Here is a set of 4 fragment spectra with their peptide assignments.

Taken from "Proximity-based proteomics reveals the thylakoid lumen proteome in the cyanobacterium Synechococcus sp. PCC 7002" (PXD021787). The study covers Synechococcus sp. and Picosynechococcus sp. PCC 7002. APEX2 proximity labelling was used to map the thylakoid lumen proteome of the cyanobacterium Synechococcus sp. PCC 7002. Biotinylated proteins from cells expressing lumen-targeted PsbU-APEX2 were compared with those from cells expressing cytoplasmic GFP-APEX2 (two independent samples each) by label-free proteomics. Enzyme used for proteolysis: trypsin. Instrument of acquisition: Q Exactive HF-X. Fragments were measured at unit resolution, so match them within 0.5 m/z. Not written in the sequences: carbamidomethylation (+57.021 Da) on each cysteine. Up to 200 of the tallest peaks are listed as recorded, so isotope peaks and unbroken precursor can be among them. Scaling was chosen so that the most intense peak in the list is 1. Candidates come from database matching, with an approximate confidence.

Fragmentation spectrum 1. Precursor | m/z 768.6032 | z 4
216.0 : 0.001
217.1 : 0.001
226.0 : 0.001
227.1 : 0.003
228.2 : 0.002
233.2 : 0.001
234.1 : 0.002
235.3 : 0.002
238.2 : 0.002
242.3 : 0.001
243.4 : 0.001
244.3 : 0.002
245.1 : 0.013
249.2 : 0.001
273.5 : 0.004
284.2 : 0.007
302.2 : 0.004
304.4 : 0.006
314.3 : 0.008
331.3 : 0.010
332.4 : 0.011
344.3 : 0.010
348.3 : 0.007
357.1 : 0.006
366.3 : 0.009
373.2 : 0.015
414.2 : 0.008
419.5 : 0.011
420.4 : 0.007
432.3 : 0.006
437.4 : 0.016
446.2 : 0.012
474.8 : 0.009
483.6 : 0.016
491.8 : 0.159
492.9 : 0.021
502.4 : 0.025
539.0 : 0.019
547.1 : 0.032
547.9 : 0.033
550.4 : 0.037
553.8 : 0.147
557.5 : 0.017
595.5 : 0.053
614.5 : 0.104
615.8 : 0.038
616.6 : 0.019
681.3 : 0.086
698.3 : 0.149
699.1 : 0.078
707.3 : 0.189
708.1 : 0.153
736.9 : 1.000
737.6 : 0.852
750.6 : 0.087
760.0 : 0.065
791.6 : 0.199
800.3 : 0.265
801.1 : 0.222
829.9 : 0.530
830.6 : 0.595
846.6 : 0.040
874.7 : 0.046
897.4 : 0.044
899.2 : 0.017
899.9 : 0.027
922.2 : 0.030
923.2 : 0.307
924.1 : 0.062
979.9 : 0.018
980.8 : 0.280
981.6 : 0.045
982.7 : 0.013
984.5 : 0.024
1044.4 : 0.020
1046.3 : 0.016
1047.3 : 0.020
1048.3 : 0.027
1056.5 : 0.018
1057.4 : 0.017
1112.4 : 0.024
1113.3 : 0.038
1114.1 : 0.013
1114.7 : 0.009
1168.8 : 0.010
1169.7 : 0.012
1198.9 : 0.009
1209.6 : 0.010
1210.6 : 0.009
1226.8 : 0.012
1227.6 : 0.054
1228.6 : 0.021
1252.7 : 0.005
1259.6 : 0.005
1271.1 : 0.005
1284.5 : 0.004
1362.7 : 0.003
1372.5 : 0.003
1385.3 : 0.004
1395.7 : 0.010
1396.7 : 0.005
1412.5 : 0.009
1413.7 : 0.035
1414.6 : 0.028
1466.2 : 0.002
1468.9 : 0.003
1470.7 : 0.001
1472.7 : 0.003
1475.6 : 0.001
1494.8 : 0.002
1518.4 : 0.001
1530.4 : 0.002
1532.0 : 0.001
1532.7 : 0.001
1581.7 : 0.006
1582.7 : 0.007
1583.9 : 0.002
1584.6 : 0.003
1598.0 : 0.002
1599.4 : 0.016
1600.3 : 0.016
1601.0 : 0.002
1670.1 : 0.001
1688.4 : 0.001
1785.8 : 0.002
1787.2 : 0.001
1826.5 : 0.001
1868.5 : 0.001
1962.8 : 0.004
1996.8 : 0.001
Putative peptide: DLHALMTDSQDWWPADWGHYGGLMIR (90%)
Fragment matches: y(13)+++ at 491.8 | y(9)++ at 502.4 | b(5)+ at 550.4 | y(14)+++ at 553.8 | y(10)++ at 595.5 | b(11)++ at 614.5 | y(15)+++ at 615.8 | b(6)+ at 681.3 | b(12)-H2O++ at 698.3 | b(12)++ at 707.3 | y(13)++ at 736.9 | b(13)-H2O++ or y(7)-H2O+ at 791.6 | b(13)++ at 800.3 | y(14)++ at 829.9 | b(8)+ at 897.4 | y(15)++ at 923.2 | y(16)++ at 980.8 | b(9)+ at 984.5 | y(17)++ at 1044.4 | b(10)+ at 1112.4 | b(11)+ at 1227.6 | b(11)+ iso1 at 1228.6 | b(12)+ at 1413.7 | b(12)+ iso1 at 1414.6

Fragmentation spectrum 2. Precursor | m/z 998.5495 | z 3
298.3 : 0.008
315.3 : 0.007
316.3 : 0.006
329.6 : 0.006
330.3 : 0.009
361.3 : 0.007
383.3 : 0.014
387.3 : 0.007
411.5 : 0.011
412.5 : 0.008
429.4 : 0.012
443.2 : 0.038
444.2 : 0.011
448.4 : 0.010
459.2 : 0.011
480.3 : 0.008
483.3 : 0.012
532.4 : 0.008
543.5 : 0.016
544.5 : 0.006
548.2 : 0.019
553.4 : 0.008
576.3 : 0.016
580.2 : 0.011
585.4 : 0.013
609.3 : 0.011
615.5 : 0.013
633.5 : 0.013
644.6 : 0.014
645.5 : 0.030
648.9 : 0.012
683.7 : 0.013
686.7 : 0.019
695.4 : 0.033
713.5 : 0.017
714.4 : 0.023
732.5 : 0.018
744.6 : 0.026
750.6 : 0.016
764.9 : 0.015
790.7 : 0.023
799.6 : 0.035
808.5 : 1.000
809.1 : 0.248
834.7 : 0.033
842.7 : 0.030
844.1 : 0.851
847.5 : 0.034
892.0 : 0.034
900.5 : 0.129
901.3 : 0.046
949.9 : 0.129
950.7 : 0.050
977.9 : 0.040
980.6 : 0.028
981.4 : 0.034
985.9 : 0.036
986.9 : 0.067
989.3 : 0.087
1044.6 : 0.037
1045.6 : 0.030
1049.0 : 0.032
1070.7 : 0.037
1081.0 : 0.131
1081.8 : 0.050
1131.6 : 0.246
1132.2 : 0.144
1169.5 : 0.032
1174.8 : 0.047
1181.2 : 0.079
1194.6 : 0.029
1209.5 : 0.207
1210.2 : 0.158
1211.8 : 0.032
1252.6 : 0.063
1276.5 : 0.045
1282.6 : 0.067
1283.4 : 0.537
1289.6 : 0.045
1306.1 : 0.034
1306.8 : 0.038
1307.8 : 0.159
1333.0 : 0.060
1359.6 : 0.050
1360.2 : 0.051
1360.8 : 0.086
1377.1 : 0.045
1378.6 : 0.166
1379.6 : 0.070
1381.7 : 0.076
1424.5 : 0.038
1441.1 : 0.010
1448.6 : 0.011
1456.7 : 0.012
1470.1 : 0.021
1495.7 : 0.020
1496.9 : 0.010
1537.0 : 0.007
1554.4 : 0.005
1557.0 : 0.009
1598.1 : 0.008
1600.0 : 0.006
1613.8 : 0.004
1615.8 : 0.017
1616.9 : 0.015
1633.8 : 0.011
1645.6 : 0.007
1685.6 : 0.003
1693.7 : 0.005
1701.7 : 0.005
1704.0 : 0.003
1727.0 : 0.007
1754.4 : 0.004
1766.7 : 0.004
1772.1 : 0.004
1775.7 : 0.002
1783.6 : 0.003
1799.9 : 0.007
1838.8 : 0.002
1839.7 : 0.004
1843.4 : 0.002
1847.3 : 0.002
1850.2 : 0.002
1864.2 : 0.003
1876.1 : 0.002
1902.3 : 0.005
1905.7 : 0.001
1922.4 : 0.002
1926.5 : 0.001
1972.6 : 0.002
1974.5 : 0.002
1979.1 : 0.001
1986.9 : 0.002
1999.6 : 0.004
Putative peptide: LDTVFGVTYVVLAPEHPLVAQVTTPAQK (99%)
Fragment matches: y(4)+ at 443.2 | y(4)+ iso1 at 444.2 | y(13)++ at 695.4 | b(7)-H2O+ at 714.4 | y(15)++ at 808.5 | y(16)++ at 844.1 | y(17)++ at 900.5 | y(18)++ at 949.9 | y(20)++ at 1081.0 | y(21)++ at 1131.6 | y(22)++ at 1181.2 | b(11)+ at 1194.6 | y(23)++ at 1209.5 | y(12)+ at 1252.6 | y(24)++ at 1283.4 | b(12)-H2O+ at 1289.6 | b(12)+ at 1307.8 | y(25)++ at 1333.0 | b(26)++ at 1360.2 | b(13)+ at 1378.6 | b(13)+ iso1 at 1379.6 | b(27)++ at 1424.5

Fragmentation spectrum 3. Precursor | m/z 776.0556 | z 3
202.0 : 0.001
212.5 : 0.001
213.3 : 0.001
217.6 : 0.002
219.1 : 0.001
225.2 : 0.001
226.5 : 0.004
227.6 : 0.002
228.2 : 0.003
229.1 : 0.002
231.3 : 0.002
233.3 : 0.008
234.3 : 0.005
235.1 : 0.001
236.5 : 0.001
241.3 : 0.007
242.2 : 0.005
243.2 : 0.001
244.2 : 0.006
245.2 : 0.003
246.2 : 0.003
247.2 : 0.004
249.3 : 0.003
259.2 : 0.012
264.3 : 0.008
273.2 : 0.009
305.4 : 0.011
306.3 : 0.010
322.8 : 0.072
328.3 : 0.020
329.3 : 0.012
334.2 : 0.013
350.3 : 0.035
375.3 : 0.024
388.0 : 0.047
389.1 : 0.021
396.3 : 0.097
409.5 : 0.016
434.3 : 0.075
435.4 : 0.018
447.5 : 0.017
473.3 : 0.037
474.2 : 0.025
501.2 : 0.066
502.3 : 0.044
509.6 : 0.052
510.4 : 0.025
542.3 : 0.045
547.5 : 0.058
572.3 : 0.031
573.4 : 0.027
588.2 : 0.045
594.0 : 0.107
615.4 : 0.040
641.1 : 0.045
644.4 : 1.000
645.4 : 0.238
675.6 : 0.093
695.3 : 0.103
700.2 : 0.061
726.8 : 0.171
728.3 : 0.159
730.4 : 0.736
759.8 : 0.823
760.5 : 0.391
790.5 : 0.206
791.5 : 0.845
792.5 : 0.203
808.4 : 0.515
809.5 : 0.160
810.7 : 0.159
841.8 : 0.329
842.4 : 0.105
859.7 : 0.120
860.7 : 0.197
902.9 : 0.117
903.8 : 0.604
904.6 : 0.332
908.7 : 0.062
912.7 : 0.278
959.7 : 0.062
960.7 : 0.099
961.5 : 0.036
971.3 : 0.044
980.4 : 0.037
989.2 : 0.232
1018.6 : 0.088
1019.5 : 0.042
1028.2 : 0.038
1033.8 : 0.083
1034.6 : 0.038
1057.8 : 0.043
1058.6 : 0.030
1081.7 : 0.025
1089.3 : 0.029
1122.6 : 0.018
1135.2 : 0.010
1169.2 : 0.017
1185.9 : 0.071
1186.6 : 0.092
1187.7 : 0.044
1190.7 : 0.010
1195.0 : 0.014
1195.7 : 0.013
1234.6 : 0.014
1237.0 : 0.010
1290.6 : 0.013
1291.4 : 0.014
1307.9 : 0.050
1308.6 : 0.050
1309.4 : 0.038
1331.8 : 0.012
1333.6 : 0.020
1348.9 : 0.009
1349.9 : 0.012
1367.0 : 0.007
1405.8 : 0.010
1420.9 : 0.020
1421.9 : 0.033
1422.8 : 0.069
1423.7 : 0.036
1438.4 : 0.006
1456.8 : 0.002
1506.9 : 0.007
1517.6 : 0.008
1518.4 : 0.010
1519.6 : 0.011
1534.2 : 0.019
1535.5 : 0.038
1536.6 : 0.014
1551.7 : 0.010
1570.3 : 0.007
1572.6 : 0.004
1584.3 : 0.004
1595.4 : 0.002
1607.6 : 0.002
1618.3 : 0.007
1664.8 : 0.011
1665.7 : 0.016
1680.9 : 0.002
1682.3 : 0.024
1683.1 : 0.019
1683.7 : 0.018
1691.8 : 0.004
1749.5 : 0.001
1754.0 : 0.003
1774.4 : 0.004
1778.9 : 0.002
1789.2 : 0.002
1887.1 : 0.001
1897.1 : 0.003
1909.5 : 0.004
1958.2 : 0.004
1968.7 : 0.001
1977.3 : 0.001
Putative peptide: GEYPFTITNDGINIFPLGAMR (99%)
Fragment matches: y(6)++ at 322.8 | b(3)+ at 350.3 | y(7)++ at 396.3 | y(4)+ at 434.3 | y(4)+ iso1 at 435.4 | y(5)+ at 547.5 | y(6)+ at 644.4 | y(6)+ iso1 at 645.4 | b(6)+ at 695.3 | y(14)++ at 759.8 | b(7)-H2O+ at 790.5 | y(7)+ at 791.5 | y(7)+ iso1 at 792.5 | b(7)+ at 808.4 | b(7)+ iso1 at 809.5 | b(15)++ at 841.8 | y(18)++ at 989.2 | y(9)+ at 1018.6 | y(9)+ iso1 at 1019.5 | b(12)+ at 1308.6 | b(13)+ at 1422.8 | b(13)+ iso1 at 1423.7

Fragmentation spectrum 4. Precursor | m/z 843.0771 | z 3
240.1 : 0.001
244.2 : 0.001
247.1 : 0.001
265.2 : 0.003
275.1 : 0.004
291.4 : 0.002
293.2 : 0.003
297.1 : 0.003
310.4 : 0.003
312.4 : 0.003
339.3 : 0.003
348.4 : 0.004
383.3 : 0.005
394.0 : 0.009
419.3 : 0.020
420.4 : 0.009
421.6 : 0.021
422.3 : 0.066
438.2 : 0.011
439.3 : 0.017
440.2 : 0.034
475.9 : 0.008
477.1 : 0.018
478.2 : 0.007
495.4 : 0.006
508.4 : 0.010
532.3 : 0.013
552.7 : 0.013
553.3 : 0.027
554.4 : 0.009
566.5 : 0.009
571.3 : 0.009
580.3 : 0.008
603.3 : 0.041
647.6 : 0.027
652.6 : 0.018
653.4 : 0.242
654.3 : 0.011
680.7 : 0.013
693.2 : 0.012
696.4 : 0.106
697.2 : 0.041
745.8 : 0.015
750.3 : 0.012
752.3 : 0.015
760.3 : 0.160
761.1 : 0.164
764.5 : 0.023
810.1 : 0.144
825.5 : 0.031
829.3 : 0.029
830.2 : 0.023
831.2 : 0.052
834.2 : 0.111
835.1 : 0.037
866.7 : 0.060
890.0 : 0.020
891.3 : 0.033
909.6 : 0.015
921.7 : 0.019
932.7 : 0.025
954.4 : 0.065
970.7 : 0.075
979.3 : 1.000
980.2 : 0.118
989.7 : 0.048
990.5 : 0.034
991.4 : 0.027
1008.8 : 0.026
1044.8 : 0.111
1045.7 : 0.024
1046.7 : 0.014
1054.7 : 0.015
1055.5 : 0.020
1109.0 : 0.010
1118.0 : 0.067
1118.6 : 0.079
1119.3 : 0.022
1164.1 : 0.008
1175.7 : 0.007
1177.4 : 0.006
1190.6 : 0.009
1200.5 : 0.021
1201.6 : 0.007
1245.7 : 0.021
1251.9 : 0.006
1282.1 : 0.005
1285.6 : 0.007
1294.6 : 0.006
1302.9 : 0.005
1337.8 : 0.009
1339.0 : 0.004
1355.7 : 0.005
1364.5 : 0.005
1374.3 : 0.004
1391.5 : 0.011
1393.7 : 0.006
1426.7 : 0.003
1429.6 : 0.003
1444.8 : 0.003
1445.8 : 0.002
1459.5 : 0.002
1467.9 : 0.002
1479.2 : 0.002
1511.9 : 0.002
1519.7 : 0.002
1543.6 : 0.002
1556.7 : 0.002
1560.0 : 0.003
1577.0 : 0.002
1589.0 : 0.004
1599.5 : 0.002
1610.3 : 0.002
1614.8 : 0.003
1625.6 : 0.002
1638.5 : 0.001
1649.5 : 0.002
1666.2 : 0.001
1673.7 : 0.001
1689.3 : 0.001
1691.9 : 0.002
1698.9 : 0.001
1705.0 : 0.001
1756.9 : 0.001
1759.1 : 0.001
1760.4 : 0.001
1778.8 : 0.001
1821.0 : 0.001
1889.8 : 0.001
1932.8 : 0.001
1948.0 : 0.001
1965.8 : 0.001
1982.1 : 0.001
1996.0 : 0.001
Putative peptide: EYFMPQIVKPEDEGNFAIAGSGK (99%)
Fragment matches: y(5)+ at 419.3 | b(3)-H2O+ at 422.3 | b(3)+ at 440.2 | b(4)-H2O+ at 553.3 | b(4)-H2O+ iso1 at 554.4 | y(7)+ at 603.3 | y(19)+++ at 653.4 | y(14)++ at 696.4 | y(15)++ at 760.3 | y(16)++ at 810.1 | y(17)++ at 866.7 | b(7)-H2O+ at 891.3 | y(19)++ at 979.3 | y(20)++ at 1044.8 | y(21)++ at 1118.0 | b(20)++ at 1119.3